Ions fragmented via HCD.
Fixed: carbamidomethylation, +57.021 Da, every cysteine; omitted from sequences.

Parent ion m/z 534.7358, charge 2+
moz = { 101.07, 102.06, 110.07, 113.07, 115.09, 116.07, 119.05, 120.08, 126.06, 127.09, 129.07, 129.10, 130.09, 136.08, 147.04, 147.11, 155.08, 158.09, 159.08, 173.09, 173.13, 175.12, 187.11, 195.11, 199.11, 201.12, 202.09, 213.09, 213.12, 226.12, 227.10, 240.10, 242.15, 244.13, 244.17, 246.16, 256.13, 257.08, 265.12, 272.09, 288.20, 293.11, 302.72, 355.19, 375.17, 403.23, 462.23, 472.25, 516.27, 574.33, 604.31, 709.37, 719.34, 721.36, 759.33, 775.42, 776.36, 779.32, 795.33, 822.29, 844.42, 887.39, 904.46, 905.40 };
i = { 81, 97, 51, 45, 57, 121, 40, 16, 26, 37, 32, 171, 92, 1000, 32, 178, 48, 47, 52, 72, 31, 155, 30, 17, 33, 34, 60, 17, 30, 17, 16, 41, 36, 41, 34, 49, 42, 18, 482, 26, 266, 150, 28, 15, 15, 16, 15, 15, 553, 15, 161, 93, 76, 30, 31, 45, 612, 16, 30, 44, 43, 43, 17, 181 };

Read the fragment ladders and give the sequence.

A precursor at m/z 534.7358 with charge 2+ means a neutral mass of 1067.457 Da.

From a start of water plus a proton (19.018), the y ions read from the C-terminal end:
y1 175.12: +156.10 = R
y2 288.20: +113.08 = L/I
y3 403.23: +115.03 = D
y5 604.31: +201.08 = a mass that would fit N + S
y6 719.34: +115.03 = maybe D
y7 776.36: +57.02 = G
y8 905.40: +129.04 = E
Intact peptide (MH+) less the final y ion: 163.06 = Y

These singly charged ions give only part of the sequence: YEG<115.03><201.08>DLR. Leu and Ile weigh the same, so both are written L.

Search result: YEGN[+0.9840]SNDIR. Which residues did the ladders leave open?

The gap of 115.03 is N[+0.9840], calculated 115.027.
The gap of 201.08 is SN, calculated 201.075.
Total: 1067.452 Da calculated, 1067.457 Da from the precursor.

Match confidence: secure, 98%
Interpreted peaks: imm. E at 102.06, imm. Y at 136.08, y1-NH3 at 158.09, y1 at 175.12, a2 at 265.12, y2 at 288.20, b2 at 293.11, y3 at 403.23, y5 at 604.31, y6 at 719.34, y7-NH3 at 759.33, y7 at 776.36, y8-H2O at 887.39, y8 at 905.40